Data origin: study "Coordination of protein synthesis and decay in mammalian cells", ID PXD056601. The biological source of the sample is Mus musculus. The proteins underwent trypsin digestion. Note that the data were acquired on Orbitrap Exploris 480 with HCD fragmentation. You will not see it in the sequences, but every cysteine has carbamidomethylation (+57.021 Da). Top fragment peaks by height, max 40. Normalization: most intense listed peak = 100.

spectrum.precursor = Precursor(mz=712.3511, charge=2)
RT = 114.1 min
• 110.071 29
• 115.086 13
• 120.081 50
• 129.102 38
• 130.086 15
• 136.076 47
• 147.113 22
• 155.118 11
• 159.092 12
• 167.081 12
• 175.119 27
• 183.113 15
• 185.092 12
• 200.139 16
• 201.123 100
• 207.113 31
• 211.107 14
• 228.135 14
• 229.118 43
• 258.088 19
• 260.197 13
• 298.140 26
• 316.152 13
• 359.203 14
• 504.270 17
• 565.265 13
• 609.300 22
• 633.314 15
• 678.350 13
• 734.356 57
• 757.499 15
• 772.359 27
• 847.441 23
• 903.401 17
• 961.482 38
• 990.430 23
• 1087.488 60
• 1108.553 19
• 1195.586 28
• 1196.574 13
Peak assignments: a(2) = 201.123, y(6) = 734.356, immonium F = 120.081, b(2) = 229.118, y(1)-H2O = 129.102, y(8) = 961.482, y(10) = 1195.586, b(3)-H2O = 298.140, y(7) = 847.441, y(1) = 147.113, y(9) = 1108.553, y(4) = 504.270, b(8)-NH3 = 903.401, int. NI-CO = 200.139, y(5) = 633.314, y(1)-NH3 = 130.086, b(2)-H2O = 211.107, int. NI = 228.135, y(2) = 260.197, b(3) = 316.152
Likeliest peptide: N[Deamidated]LSFNITEDELK
Estimated probability: 0.98
Elemental formula: C62H98N14O24
Bond coverage: 9 of 11
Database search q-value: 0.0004
Protein: Nucleolin (Ncl, P09405)
Protein positions: 401-412
Species: Mus musculus